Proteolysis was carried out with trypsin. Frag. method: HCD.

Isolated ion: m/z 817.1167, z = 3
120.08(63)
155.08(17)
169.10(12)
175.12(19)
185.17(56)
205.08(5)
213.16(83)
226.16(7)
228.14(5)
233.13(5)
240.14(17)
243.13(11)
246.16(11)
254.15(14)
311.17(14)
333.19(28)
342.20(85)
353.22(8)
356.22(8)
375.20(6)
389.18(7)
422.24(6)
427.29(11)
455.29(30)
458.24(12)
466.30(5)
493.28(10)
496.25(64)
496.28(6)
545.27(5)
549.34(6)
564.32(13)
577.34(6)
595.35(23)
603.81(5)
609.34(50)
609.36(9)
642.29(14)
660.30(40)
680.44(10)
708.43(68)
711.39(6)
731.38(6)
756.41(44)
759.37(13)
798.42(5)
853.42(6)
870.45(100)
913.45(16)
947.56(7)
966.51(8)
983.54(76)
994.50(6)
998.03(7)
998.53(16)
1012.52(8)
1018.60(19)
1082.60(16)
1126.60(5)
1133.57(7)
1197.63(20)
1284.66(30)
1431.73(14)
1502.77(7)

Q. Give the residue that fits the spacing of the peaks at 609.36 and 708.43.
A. They sit 99.07 apart, and that matches valine (V) (residue mass 99.07).

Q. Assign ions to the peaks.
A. 120.08 is imm. F, 155.08 is int(PG), 169.10 is int(PA), 175.12 is y1, 185.17 is a2, 213.16 is b2, 228.14 is int(LN), 240.14 is int(PAA), 243.13 is int(LE), 246.16 is y2, 254.15 is int(PGV), 311.17 is int(PAAA), 333.19 is y3, 342.20 is b3, 356.22 is int(LEL), 375.20 is int(LNF), 422.24 is int(PGVPA), 427.29 is a4, 455.29 is b4, 458.24 is int(PAAAF), 493.28 is int(PGVPAA), 496.25 is y4, 545.27 is int(PAAAFS), 609.34 is y5, 609.36 is b6, 680.44 is a7, 708.43 is b7, 756.41 is y6, 853.42 is y7-17, 870.45 is y7, 947.56 is b10, 966.51 is y8-17, 983.54 is y8, 998.03 is y19^2, 998.53 is y19^2+i, 1018.60 is b11, 1082.60 is y9, 1197.63 is y10, 1284.66 is y11, 1431.73 is y12, 1502.77 is y13

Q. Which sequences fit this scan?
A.
1. VLELPGVPAAAFSDVLNFIYSAR (confidence 0.99)

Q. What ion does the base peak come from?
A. The ion at m/z 870.45 is y7, corresponding to the last 7 residues (NFIYSAR), charge 1+.